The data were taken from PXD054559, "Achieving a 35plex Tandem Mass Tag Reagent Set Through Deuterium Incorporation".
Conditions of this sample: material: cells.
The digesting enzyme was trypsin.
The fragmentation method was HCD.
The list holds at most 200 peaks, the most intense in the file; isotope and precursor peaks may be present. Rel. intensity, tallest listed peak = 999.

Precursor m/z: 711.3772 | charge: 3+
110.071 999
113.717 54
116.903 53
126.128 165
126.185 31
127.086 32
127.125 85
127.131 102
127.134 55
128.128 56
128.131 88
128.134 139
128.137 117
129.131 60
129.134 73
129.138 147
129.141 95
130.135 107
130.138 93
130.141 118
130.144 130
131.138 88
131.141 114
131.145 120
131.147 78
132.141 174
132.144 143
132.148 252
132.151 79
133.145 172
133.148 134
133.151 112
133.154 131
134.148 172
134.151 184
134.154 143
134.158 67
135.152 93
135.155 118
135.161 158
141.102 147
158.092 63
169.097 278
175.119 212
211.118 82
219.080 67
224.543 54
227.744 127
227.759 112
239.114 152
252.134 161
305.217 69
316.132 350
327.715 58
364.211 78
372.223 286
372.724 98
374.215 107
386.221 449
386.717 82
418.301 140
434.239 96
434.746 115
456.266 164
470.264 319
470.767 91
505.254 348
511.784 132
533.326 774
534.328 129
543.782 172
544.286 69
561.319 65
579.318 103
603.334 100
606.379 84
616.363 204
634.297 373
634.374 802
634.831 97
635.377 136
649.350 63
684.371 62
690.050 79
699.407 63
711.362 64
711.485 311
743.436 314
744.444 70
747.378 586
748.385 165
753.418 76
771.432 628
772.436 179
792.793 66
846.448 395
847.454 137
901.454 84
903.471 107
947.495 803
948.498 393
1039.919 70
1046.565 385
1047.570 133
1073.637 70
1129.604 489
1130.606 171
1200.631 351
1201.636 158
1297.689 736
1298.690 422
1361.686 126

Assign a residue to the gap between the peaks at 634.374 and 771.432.
The observed gap, 137.058, agrees with the residue mass of histidine (H), 137.059.

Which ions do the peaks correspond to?
175.119,y1 +R
374.215,y4 +GAA
505.254,y5 +M
634.297,y6 +E
747.378,y7 +L
846.448,y8 +V
947.495,y9 +T
1046.565,y10 +V
1361.686,y13 +PAM[Oxidation]
418.301,b1 +[TMTpro]-L
533.326,b2 +D
634.374,b3 +T
771.432,b4 +H
386.221,b4++
434.746,b5++ +P
470.264,b6++ +A
543.782,b7++ +M[Oxidation]
158.092,y1-NH3
1129.604,y11-CH4SO
1297.689,y13-CH4SO
616.363,b3-H2O
753.418,b4-H2O
634.831,b9-H2O++
684.371,b10-H2O++
606.379,a3
743.436,a4
141.102,internal-PA-CO
169.097,internal-PA
211.118,internal-TH-CO
219.080,internal-AM[Oxidation]
239.114,internal-TH
316.132,internal-PAM[Oxidation]
110.071,imm. H
126.128,reporter
127.125,reporter
127.131,reporter
127.134,reporter
128.128,reporter
128.131,reporter
128.134,reporter
128.137,reporter
129.131,reporter
129.134,reporter
129.138,reporter
129.141,reporter
130.135,reporter
130.138,reporter
130.141,reporter
130.144,reporter
131.138,reporter
131.141,reporter
131.145,reporter
131.147,reporter
132.141,reporter
132.144,reporter
132.148,reporter
132.151,reporter
133.145,reporter
133.148,reporter
133.151,reporter
133.154,reporter
134.148,reporter
134.151,reporter
134.154,reporter
134.158,reporter
135.152,reporter
135.155,reporter
135.161,reporter
470.767,b6++ M+1
534.328,b2 M+1
544.286,b7++ M+1
635.377,b3 M+1
744.444,a4 M+1
748.385,y7 M+1
772.436,b4 M+1
847.454,y8 M+1
948.498,y9 M+1
1047.570,y10 M+1
1130.606,y11-CH4SO M+1
1298.690,y13-CH4SO M+1

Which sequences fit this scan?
{"[TMTpro]-LDTHPAM[Oxidation]VTVLEMGAAR": "99%"}

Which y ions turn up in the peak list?
y1, y4, y5, y6, y7, y8, y9, y10 and y13.